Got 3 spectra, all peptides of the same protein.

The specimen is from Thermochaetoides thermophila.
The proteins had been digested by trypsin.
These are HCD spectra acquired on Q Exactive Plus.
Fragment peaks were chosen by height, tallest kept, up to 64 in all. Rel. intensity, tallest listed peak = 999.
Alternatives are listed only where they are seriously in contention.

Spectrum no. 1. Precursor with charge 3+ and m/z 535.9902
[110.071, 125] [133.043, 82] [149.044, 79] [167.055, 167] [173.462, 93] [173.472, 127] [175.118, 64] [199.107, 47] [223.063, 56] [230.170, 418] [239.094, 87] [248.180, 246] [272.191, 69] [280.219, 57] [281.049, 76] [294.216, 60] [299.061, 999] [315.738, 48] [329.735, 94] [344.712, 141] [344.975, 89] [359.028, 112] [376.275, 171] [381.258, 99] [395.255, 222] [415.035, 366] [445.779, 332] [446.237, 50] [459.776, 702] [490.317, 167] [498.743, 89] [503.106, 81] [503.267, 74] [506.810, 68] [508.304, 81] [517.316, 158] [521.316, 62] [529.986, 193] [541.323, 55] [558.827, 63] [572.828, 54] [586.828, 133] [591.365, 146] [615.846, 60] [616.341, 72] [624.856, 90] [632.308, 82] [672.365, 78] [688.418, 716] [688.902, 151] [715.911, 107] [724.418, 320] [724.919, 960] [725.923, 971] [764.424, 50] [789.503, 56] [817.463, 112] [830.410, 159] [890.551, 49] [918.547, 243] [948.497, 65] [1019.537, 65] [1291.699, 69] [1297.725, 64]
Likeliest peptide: [TMT6plex]-K[TMT6plex]AMEPTNK[TMT6plex] (0.99)
Marked peaks: 688.42 -> y4 | 459.78 -> b4 2+ | 230.17 -> intact tag | 918.55 -> b4 | 395.26 -> b3 2+ | 529.99 -> parent-H2O 3+ | 376.28 -> y1 | 490.32 -> y2 | 591.37 -> y3 | 344.71 -> y4 2+ | 817.46 -> y5 | 329.74 -> b2 2+ | 508.30 -> b5 2+ | 948.50 -> y6 | 1019.54 -> y7 | 558.83 -> b6 2+ | 615.85 -> b7 2+ | 294.22 -> b1 2+ | 789.50 -> b3 | 890.55 -> a4

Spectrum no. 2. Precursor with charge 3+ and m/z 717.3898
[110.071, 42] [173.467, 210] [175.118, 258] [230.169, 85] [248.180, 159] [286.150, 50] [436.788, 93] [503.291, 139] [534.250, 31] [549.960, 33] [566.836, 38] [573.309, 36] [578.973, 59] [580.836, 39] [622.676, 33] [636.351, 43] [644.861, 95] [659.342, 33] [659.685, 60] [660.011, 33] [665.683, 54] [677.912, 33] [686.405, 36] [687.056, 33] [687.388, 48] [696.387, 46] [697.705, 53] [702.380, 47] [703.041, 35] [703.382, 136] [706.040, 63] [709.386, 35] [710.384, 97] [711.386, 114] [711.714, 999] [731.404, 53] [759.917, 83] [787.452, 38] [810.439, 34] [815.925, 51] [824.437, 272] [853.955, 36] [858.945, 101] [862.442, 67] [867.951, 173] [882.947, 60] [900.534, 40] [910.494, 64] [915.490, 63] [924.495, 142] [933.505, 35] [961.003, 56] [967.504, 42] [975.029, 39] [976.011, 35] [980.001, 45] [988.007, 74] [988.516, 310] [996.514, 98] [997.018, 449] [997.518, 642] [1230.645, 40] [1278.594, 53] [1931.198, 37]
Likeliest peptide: [TMT6plex]-RK[TMT6plex]EC[Carbamidomethyl]QQMVESLQR (0.99)
Marked peaks: 711.71 -> parent-NH3 3+ | 988.52 -> b12 2+ | 824.44 -> b9 2+ | 175.12 -> y1 | 867.95 -> b10 2+ | 924.50 -> b11 2+ | 503.29 -> y4 | 711.39 -> parent-H2O 3+ | 858.95 -> b10-H2O 2+ | 710.38 -> b7 2+ | 644.86 -> b6 2+ | 436.79 -> b3 2+ | 230.17 -> intact tag | 759.92 -> b8 2+ | 862.44 -> y7 | 915.49 -> b11-H2O 2+ | 882.95 -> y12 2+ | 731.40 -> y6 | 1278.59 -> y10 | 815.93 -> b9-NH3 2+ | 286.15 -> y2-NH3 | 636.35 -> b6-NH3 2+ | 580.84 -> b5 2+

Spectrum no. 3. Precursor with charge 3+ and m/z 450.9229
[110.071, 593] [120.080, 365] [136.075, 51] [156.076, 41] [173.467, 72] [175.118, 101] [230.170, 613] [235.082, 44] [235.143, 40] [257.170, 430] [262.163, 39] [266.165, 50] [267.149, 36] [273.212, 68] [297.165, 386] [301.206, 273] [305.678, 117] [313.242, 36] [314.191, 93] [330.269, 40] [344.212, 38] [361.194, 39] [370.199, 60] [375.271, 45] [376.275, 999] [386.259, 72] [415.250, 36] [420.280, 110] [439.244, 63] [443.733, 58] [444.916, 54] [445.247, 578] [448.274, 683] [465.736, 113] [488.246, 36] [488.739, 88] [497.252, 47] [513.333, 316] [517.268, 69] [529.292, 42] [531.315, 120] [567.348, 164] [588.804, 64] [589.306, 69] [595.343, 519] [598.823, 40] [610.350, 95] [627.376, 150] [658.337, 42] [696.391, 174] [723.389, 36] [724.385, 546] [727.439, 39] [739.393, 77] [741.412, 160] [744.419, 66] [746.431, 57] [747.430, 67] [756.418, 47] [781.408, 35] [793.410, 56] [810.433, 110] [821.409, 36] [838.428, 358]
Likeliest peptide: [TMT6plex]-AFFENHK[TMT6plex] (0.99)
Marked peaks: 376.28 -> y1 | 448.27 -> b2 | 230.17 -> intact tag | 110.07 -> Imm-H | 445.25 -> parent-NH3 3+ | 724.39 -> b4 | 595.34 -> b3 | 257.17 -> y2 2+ | 120.08 -> Imm-F | 838.43 -> b5 | 513.33 -> y2 | 301.21 -> b1 | 696.39 -> a4 | 567.35 -> a3 | 627.38 -> y3 | 305.68 -> y3-NH3 2+ | 420.28 -> a2 | 810.43 -> a5 | 610.35 -> y3-NH3 | 314.19 -> y3 2+ | 739.39 -> y4-NH3 | 517.27 -> y6-NH3 2+ | 273.21 -> a1 | 370.20 -> y4-NH3 2+ | 443.73 -> y5-NH3 2+ | 444.92 -> parent-H2O 3+ | 756.42 -> y4 | 488.25 -> b6 2+ | 821.41 -> b5-NH3

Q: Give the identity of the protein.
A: Vacuolar protein sorting-associated protein 1 (CTHT_0061810, G0SFF0, Chaetomium thermophilum).

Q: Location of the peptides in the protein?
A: AFFENHK (291-297), KAMEPTNK (499-506), RKECQQMVESLQR (677-689).

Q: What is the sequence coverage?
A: Covered: 28 of 698 residues = 4%.